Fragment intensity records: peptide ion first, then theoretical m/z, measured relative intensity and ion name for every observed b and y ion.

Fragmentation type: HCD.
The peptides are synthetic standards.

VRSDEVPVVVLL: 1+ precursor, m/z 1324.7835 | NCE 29
-----
256.177[5] b2;
458.236[100] b4;
587.278[65] b5;
639.444[29] y6;
686.347[41] b6;
882.468[9] b8;
981.536[16] b9;
1080.605[15] b10;
1193.689[44] b11
-----

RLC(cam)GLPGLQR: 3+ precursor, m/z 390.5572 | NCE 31
-----
175.119[19] y1;
215.615[7] b3++;
244.126[1] b4++;
270.192[4] b2;
285.672[42] y5++;
303.178[6] y2;
416.262[10] y3;
430.223[11] b3;
473.283[66] y4;
487.245[100] b4;
570.336[99] y5;
600.329[27] b5;
754.403[1] b7
-----

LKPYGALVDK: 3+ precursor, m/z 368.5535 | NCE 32
-----
147.113[53] y1;
181.108[1] y3++;
242.186[4] b2;
262.140[100] y2;
361.208[58] y3;
431.737[5] y8++;
474.292[25] y4;
495.785[3] y9++;
559.324[2] b5;
602.351[14] y6;
630.361[7] b6;
765.414[9] y7;
862.467[6] y8
-----

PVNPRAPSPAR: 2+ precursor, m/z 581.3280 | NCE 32
-----
175.119[100] y1;
197.128[43] b2;
311.171[44] b3;
343.209[6] y3;
426.246[54] y8++;
483.267[19] y9++;
494.272[4] b10++;
527.294[24] y5;
532.802[4] y10++;
564.325[18] b5;
598.331[30] y6;
635.362[7] b6;
819.447[18] b8;
965.528[4] y9;
987.537[58] b10
-----

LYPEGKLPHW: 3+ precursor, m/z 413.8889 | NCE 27
-----
205.097[11] y1;
277.155[8] b2;
342.156[7] y2;
369.208[4] y6++;
433.730[3] y7++;
439.209[21] y3;
482.256[100] y8++;
552.293[4] y4;
563.788[14] y9++;
680.388[2] y5;
737.409[21] y6;
866.452[16] y7;
963.505[1] y8
-----

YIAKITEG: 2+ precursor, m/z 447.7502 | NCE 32
-----
205.082[11] y2;
277.155[23] b2;
306.130[17] y3;
348.192[4] b3;
366.219[1] y7++;
419.214[13] y4;
476.287[2] b4;
547.309[19] y5;
589.371[5] b5;
618.346[100] y6;
690.419[4] b6;
731.430[16] y7
-----

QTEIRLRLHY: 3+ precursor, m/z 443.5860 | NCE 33
-----
182.081[100] y1;
319.140[16] y2;
429.259[8] y6++;
485.801[60] y7++;
505.809[11] b8++;
550.322[41] y8++;
574.338[18] b9++;
588.325[7] y4;
600.846[61] y9++;
701.409[7] y5;
741.425[4] b6
-----

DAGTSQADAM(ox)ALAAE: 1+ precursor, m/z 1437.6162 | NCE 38
-----
148.060[10] y1;
187.071[86] b2;
219.098[5] y2;
244.093[77] b3;
345.140[100] b4;
432.173[17] b5;
560.231[43] b6;
631.268[65] b7;
746.295[29] b8;
817.332[34] b9;
964.368[16] b10
-----

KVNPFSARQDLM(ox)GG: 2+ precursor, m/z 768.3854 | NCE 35
-----
133.061[11] y2;
228.171[29] b2;
280.096[32] y3;
342.214[66] b3;
393.180[8] y4;
572.299[39] b10++;
597.782[18] y11++;
628.841[13] b11++;
702.359[8] b12++;
792.367[11] y7;
863.404[13] y8;
950.436[39] y9;
1097.504[18] y10;
1143.591[24] b10;
1194.557[100] y11;
1308.600[39] y12;
1407.669[11] y13
-----

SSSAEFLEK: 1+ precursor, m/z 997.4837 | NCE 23
-----
389.239[100] y3;
536.308[99] y4;
609.251[74] b6;
665.350[28] y5;
722.336[85] b7;
823.420[40] y7;
851.378[95] b8
-----

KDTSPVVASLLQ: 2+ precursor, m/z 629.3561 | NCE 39
-----
147.076[100] y1;
244.129[7] b2;
260.160[38] y2;
314.669[2] b6++;
345.177[3] b3;
364.203[8] b7++;
399.721[4] b8++;
432.209[6] b4;
443.237[2] b9++;
529.262[3] b5;
628.330[27] b6;
727.398[15] b7;
798.436[8] b8;
885.468[11] b9;
998.552[6] b10
-----